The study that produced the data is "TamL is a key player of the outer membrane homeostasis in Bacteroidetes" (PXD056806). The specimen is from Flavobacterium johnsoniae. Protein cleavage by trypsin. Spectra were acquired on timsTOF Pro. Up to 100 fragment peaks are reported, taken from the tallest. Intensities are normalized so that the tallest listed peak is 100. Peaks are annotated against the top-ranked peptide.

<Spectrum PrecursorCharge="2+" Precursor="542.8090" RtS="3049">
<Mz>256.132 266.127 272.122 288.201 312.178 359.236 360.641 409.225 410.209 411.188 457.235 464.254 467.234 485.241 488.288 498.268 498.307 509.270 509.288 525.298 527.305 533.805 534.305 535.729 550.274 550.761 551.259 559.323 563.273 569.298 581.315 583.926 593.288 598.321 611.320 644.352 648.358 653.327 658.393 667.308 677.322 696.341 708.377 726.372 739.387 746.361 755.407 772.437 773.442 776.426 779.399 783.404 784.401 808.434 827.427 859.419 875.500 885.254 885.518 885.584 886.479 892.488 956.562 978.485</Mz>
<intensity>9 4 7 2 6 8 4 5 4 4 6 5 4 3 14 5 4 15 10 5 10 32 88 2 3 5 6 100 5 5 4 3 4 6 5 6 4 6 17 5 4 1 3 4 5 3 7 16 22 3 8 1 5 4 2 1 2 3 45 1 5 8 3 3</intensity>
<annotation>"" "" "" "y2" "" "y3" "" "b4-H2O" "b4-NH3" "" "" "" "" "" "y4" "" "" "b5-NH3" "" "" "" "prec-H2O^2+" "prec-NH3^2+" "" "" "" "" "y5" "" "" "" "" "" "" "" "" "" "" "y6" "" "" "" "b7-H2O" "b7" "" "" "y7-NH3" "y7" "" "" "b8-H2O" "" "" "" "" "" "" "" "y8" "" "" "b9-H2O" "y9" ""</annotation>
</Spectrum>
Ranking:
* QAINVAEALR (confident)
Molecular formula: C46H81N15O15 | Precursor error: -0.2 ppm | Cleavages seen: 8 of 9 | Protein match: Outer membrane receptor for ferrienterochelin and colicins (SAMN05444388_102341, A0A1M5J1B1) | Species: Flavobacterium johnsoniae | Precursor neutral mass: 1083.603 Da | Termini: one end was not made by the enzyme